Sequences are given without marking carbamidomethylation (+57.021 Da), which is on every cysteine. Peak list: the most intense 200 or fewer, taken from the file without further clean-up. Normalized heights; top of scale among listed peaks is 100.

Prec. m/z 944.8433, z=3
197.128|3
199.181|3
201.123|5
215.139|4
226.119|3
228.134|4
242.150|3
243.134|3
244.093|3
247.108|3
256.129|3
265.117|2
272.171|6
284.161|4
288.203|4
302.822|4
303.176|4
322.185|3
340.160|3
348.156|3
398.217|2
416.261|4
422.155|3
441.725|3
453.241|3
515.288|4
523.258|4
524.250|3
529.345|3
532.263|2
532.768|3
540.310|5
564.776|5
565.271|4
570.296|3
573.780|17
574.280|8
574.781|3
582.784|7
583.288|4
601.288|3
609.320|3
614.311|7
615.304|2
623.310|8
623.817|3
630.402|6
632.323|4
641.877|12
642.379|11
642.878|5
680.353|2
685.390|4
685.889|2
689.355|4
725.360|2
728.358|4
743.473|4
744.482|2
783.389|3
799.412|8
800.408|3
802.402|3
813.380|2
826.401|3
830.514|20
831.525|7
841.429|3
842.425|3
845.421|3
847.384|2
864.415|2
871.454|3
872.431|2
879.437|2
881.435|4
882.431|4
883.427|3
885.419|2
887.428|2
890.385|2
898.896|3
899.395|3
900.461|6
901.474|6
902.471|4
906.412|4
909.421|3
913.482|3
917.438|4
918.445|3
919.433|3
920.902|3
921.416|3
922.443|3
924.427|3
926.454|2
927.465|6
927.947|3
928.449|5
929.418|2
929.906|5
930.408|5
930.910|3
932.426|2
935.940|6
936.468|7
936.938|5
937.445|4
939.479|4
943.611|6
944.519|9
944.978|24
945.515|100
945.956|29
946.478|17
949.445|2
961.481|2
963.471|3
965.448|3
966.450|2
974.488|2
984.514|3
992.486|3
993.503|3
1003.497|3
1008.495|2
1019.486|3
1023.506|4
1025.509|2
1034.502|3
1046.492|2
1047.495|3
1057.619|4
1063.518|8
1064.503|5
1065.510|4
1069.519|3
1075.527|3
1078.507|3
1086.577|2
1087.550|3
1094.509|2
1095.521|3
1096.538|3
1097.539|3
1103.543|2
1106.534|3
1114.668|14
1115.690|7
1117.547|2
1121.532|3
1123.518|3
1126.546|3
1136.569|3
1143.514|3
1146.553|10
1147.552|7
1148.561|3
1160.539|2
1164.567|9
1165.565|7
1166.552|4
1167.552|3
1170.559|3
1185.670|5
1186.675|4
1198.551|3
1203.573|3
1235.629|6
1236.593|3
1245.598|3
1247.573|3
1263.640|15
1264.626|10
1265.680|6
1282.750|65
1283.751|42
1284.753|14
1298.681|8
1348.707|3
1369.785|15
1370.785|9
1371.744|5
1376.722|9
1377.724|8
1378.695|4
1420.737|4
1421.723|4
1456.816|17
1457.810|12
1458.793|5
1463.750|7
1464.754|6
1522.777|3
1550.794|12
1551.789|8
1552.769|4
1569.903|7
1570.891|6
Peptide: VRDAQGTATYTVLSSPAGNLSLTLLQR [confident]
Modifications: none
Chemical formula: C122H206N36O41
Precursor error: -2.1 ppm
Explained intensity: 47%
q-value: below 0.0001
Protein: 4-hydroxyphenylpyruvate dioxygenase-like protein (Hpdl, Q8K248)
Location: 109-135
Taxon: Mus musculus
Order not fixed by the main ion series: V1-Q5, G6-T7, P16-A17, N19-L20, Q26-R27
Assignments: internal LT-H2O = 197.128, internal TV = 201.123, internal LT = 215.139, internal PAG = 226.119, internal NL = 228.134, internal LQ = 242.150, internal TY-H2O = 247.108, internal SPA = 256.129, internal TY = 265.117, y_2 = 303.176, internal PAGN = 340.160, y_3 = 416.261, b_9-H2O^2 = 441.725, b_10-H2O^2 = 523.258, y_4 = 529.345, b_10^2 = 532.263, b_10^2+i = 532.768, b_5 = 570.296, b_11-H2O^2 = 573.780, b_11-H2O^2+i = 574.280, b_11-H2O^2+2i = 574.781, b_11^2 = 582.784, b_11^2+i = 583.288, b_6-H2O = 609.320, b_12-H2O^2 = 623.310, b_12-H2O^2+i = 623.817, y_5 = 630.402, b_12^2 = 632.323, y_12^2 = 641.877, y_12^2+i = 642.379, y_12^2+2i = 642.878, b_13-NH3^2 = 680.353, y_13^2 = 685.390, y_13^2+i = 685.889, b_7 = 728.358, y_6 = 743.473, y_6+i = 744.482, b_8 = 799.412, y_7 = 830.514, b_18-H2O^2 = 879.437, b_9-H2O = 882.431, b_9-H2O+i = 883.427, b_9 = 900.461, b_19-H2O^2 = 936.468, b_20-NH3^2 = 993.503, b_10-NH3 = 1046.492, b_10-NH3+i = 1047.495, y_9 = 1057.619, b_10 = 1063.518, y_10 = 1114.668, a_11 = 1136.569, b_11-H2O = 1146.553, b_11-H2O+i = 1147.552, b_11-H2O+2i = 1148.561, b_11 = 1164.567, b_11+i = 1165.565, b_12-H2O = 1245.598, b_12 = 1263.640, b_25^2 = 1265.680, y_12 = 1282.750, y_12+i = 1283.751, y_12+2i = 1284.753, y_13 = 1369.785, y_13+i = 1370.785, b_13 = 1376.722, b_13+i = 1377.724, y_14 = 1456.816, y_14+i = 1457.810, b_14 = 1463.750, b_14+i = 1464.754, b_15 = 1550.794, b_15+i = 1551.789, y_15 = 1569.903

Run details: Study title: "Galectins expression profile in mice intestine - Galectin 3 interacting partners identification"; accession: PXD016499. Sample origin: Mus musculus. Recorded for this sample: strain: C57BL/6; material: jejunum enterocytes. Proteolysis: trypsin. Precursor fragmentation: HCD.